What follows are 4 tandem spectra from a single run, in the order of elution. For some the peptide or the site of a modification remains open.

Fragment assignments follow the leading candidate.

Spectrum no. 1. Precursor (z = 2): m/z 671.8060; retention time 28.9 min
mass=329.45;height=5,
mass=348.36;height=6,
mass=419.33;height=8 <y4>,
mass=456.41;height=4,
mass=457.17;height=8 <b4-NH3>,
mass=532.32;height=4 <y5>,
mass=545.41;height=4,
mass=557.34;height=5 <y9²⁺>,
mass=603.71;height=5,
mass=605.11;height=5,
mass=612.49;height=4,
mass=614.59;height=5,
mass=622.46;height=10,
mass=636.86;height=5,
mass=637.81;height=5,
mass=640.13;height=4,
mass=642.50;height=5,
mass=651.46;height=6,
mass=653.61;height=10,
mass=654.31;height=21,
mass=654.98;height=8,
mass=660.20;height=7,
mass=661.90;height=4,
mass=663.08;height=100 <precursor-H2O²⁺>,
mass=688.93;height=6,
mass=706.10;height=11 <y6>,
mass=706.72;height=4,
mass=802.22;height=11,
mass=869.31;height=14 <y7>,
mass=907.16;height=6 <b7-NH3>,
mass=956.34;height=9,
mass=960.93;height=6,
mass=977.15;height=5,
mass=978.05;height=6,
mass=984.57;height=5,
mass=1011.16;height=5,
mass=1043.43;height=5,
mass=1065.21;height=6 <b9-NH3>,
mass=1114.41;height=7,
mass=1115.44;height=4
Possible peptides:
1) QTEDYC[+71.0371]LASNK, probability 90%
Protein: Kunitz-type protease inhibitor 1 (SPINT1, O43278)
Species: Homo sapiens

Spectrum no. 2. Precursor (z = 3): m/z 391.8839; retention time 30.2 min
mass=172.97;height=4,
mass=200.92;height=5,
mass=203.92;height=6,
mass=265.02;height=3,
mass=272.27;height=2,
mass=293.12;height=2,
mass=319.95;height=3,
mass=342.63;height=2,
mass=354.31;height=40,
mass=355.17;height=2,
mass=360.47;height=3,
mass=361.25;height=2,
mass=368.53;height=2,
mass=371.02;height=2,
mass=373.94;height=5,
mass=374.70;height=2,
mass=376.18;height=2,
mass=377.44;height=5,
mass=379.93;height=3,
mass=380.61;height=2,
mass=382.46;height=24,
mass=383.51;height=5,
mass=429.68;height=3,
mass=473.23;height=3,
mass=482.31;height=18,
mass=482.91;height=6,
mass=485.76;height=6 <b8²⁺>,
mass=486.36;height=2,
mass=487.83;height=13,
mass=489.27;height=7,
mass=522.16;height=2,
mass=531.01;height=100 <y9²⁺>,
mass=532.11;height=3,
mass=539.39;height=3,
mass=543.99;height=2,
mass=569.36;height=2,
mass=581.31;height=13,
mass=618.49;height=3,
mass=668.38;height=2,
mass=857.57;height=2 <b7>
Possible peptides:
1) LQC[+71.0371]LNDVLGK, probability 35%
2) another sequence or form, probability 65%

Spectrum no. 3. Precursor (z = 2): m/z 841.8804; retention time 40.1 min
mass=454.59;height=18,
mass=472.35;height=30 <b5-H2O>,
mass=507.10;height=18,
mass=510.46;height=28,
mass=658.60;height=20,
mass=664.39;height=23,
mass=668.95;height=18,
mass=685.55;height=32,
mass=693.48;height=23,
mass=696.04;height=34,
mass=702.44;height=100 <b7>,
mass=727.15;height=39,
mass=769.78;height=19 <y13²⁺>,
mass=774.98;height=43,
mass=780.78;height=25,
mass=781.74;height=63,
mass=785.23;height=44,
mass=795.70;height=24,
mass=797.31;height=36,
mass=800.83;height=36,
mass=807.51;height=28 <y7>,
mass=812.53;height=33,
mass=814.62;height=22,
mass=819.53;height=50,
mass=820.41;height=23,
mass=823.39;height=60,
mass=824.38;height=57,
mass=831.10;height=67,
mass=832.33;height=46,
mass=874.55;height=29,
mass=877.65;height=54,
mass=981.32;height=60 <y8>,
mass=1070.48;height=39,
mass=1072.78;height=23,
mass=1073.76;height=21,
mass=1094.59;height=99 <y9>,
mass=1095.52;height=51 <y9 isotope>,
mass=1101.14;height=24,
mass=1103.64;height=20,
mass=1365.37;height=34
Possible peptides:
1) SGSEEVLC[+71.0371]DSC[+71.0371]IGNK, probability 90%
Protein: Tripartite motif-containing protein 29 (TRIM29, Q14134)
Species: Homo sapiens

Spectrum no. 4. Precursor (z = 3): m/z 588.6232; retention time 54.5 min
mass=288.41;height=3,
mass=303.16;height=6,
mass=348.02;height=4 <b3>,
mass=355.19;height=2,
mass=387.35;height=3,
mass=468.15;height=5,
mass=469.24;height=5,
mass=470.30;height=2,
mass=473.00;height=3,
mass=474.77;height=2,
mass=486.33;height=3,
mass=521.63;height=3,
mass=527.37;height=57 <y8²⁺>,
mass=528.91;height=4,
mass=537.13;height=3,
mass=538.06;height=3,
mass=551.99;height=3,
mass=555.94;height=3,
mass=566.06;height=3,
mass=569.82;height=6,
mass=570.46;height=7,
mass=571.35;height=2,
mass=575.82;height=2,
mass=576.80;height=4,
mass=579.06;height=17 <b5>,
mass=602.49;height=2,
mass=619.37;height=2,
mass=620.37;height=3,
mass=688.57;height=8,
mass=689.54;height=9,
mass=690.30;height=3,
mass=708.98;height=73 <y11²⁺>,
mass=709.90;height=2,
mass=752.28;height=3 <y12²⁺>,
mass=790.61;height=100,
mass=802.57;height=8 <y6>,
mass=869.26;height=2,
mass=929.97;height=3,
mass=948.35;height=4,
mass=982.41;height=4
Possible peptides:
1) IM[+15.9949]SC[+71.0371]GMDHSLKLWR, probability 90%
Protein: Polycomb protein EED (EED, O75530)
Species: Homo sapiens

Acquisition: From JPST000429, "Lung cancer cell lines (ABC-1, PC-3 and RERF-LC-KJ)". The sample was prepared from Homo sapiens. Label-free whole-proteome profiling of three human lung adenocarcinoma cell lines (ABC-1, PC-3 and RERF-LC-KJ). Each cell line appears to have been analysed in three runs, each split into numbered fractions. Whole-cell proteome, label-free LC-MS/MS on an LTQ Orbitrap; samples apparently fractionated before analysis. Protein cleavage by trypsin. Fragmentation by CID; spectra measured on LTQ Orbitrap. Low-resolution MS/MS; allow 0.5 m/z on fragment masses.